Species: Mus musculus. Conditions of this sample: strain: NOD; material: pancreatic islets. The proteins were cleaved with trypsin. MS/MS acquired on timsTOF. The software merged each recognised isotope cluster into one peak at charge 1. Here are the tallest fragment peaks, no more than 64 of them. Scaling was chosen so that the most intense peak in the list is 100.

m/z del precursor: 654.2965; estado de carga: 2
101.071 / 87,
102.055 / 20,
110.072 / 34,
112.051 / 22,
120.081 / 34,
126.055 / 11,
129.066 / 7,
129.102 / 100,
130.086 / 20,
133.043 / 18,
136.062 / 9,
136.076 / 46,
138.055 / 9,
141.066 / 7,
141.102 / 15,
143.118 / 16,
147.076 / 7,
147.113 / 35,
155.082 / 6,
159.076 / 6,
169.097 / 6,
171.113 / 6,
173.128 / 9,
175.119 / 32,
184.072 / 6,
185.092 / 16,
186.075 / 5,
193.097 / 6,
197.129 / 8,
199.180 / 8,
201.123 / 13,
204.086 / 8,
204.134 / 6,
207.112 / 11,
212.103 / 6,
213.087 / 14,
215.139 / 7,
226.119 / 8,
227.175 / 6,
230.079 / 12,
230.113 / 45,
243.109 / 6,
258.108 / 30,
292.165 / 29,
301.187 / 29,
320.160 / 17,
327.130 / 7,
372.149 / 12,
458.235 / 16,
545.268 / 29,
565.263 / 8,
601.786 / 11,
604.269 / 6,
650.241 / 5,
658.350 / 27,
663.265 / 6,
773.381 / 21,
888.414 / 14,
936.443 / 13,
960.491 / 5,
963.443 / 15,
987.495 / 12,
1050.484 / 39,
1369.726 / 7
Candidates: {"[+57.0215]-AENYDISPADR": "leaning, 70%", "AE[+57.0215]NYDISPADR": "doubtful, 15%"}
Same sequence; the site is what is uncertain.
From protein: Ubiquitin-like modifier-activating enzyme 1 (Uba1, Q02053)
Precursor neutral mass: 1306.578 Da
What each peak is (best match): 175.119 y_1+ +R, 458.235 y_4+ +PAD, 545.268 y_5+ +S, 658.350 y_6+ +I, 773.381 y_7+ +D, 936.443 y_8+ +Y, 1050.484 y_9+ +N, 129.066 b_1+ +[+57.0215]-A, 258.108 b_2+ +E, 372.149 b_3+ +N, 650.241 b_5+ +YD, 101.071 a_1+, 230.113 a_2+, 102.055 immonium E, 136.076 immonium Y